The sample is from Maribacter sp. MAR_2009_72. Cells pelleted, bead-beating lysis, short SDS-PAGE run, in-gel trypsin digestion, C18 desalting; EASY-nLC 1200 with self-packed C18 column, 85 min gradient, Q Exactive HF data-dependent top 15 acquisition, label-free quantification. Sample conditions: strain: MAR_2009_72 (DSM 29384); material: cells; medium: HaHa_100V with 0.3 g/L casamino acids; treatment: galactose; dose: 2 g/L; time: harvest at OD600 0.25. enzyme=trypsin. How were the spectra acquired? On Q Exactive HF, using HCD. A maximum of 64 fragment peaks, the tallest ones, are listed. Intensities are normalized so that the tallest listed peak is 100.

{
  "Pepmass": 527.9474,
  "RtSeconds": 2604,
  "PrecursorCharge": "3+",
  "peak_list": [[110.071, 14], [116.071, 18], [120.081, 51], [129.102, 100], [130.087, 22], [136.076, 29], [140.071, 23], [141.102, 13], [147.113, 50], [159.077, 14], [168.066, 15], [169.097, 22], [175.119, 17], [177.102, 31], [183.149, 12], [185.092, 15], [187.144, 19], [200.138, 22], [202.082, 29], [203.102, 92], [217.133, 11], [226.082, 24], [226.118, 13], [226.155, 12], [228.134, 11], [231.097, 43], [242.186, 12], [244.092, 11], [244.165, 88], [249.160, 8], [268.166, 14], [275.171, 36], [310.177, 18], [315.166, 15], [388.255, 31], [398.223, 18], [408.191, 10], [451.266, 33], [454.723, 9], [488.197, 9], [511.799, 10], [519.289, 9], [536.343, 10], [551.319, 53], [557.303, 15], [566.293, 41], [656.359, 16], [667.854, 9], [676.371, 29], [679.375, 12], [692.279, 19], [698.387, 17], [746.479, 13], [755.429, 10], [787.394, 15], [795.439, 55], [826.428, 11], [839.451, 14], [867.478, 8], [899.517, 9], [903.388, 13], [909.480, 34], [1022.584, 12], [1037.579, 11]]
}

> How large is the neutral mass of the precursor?
1580.820 Da, i.e. (m/z − 1.00728) × 3.

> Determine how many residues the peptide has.
Its length is 14 residues.

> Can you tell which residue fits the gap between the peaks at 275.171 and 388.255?
For a gap of 113.084, the match is leucine or isoleucine (L/I), with residue mass 113.084.

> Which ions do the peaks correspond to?
immonium F at 120.081, y1-H2O at 129.102, y1-NH3 at 130.087, immonium Y at 136.076, y1 at 147.113, y2-H2O at 200.138, internal SN at 202.082, a2 at 203.102, internal NL at 228.134, b2 at 231.097, internal LK at 242.186, y3 at 275.171, internal SNL at 315.166, y4 at 388.255, y7++ at 398.223, internal PFY at 408.191, y9++ at 519.289, y5 at 551.319, y12-NH3++ at 667.854, y12++ at 676.371, y6 at 698.387, b7 at 787.394, y7 at 795.439, y8 at 909.480, y9 at 1037.579

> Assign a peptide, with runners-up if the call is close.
{"TESNLKNPFYIGAK": "99%"}

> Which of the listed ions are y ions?
y1, y3, y4, y5, y6, y7, y8, y9 and y12.

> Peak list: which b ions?
b2 and b7.

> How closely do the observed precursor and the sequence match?
The theoretical m/z is 527.9472, which gives an error of +0.3 ppm.

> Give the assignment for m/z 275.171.
The annotation at m/z 275.171 is y3, which stands for the last 3 residues (GAK), charge 1+.